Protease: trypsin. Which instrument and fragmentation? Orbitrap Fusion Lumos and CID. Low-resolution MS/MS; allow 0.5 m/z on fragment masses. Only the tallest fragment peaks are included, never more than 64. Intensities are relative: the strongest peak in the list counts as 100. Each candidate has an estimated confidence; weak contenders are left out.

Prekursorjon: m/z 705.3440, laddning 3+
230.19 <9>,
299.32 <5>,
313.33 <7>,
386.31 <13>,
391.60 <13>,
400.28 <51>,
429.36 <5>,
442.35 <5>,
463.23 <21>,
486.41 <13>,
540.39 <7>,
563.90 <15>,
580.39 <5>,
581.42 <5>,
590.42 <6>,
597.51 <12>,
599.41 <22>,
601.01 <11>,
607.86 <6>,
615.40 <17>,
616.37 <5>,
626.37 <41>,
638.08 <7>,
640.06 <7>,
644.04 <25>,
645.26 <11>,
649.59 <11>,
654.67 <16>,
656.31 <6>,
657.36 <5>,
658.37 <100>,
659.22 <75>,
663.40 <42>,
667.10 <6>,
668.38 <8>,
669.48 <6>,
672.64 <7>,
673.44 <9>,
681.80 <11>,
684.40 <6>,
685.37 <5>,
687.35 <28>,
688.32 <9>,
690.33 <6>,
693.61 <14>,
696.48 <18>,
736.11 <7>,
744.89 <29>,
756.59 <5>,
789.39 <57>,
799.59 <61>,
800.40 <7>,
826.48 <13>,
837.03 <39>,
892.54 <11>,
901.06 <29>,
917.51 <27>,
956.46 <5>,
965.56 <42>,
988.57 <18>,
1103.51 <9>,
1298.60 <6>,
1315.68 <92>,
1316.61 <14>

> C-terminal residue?
Arginine, written R.

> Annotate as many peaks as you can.
463.23,y3 +C(cam)QR
626.37,y4 +Y
789.39,y5 +Y
917.51,y6 +Q
988.57,y7 +A
1103.51,y8 +D
1315.68,y10 +PD
658.37,y10++
837.03,y11++ +K(tmt)
901.06,y12++ +Q
965.56,y13++ +E
644.04,y13+++
681.80,y14+++ +L
442.35,b4
799.59,b5 +K(tmt)
400.28,b5++
563.90,b8++ +PDD
599.41,b9++ +A
663.40,b10++ +Q
744.89,b11++ +Y
826.48,b12++ +Y
1298.60,y10-NH3
649.59,y10-H2O++
590.42,b9-H2O++
654.67,b10-H2O++
736.11,b11-H2O++
601.01,y9-H2O++ or y12+++
800.40,b5 isotope
1316.61,y10 isotope

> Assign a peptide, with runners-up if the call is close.
ALEQK(tmt)PDDAQYYC(cam)QR (confidence 99%)